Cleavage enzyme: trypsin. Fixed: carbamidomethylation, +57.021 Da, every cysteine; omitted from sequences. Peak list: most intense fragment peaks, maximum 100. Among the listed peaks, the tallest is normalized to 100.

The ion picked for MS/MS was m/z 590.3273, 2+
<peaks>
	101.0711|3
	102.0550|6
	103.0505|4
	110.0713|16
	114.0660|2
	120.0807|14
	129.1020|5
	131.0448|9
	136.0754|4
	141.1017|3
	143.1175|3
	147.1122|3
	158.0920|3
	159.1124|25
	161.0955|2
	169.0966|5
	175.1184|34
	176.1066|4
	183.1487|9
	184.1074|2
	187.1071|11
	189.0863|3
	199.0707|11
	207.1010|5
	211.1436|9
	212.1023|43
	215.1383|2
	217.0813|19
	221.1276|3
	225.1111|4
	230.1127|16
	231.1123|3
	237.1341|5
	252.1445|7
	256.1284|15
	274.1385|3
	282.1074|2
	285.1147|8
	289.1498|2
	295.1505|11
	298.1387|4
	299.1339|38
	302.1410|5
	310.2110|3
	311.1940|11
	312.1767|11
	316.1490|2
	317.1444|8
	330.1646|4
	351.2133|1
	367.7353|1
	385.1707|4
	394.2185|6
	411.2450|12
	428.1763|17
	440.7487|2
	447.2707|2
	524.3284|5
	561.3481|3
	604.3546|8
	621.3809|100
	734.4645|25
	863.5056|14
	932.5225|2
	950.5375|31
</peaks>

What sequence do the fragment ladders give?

In neutral form, the 2+ precursor at m/z 590.3273 has a mass of 1178.640 Da.

Starting from water plus a proton (19.018), the y series reads from the C-terminus:
y1 175.1184: +156.1006 = R
y2 312.1767: +137.0583 = H
y3 411.2450: +99.0683 = V
y4 524.3284: +113.0834 = L/I
y5 621.3809: +97.0525 = P
y6 734.4645: +113.0836 = L/I
y7 863.5056: +129.0411 = E
y8 950.5375: +87.0319 = S
Taking the last y ion from MH+ leaves 229.11 = a gap that could be Q + T

b series, read from the N-terminus, starting from a proton (1.007):
b1 131.0448: +130.0375 = S with the terminal +43.01
b2 230.1127: +99.0679 = V
b3 317.1444: +87.0317 = S

The matched peptide reads (+43.01)-SVSELPIVHR and has a calculated mass of 1178.641 Da. The masses do not tell L from I, so that choice is not read from the ladders.

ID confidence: 0.90
Explained peaks: 175.1184 [y1], 312.1767 [y2], 411.2450 [y3], 524.3284 [y4], 621.3809 [y5], 311.1940 [y5++], 734.4645 [y6], 367.7353 [y6++], 863.5056 [y7], 950.5375 [y8], 131.0448 [b1], 230.1127 [b2], 317.1444 [b3], 158.0920 [y1-NH3], 295.1505 [y2-NH3], 394.2185 [y3-NH3], 604.3546 [y5-NH3], 932.5225 [y8-H2O], 212.1023 [b2-H2O], 299.1339 [b3-H2O], 428.1763 [b4-H2O], 103.0505 [a1], 289.1498 [a3], 159.1124 [int(VS-CO)], 169.0966 [int(VS-H2O)], 183.1487 [int(LP-CO)], 187.1071 [int(VS)], 189.0863 [int(SE-CO)], 199.0707 [int(SE-H2O)], 211.1436 [int(LP)], 217.0813 [int(SE)], 237.1341 [int(VH)], 298.1387 [int(VSE-H2O)], 310.2110 [int(PIV)], 316.1490 [int(VSE)], 330.1646 [int(SEL)], 447.2707 [int(PIVH)], 102.0550 [Imm-E], 110.0713 [Imm-H]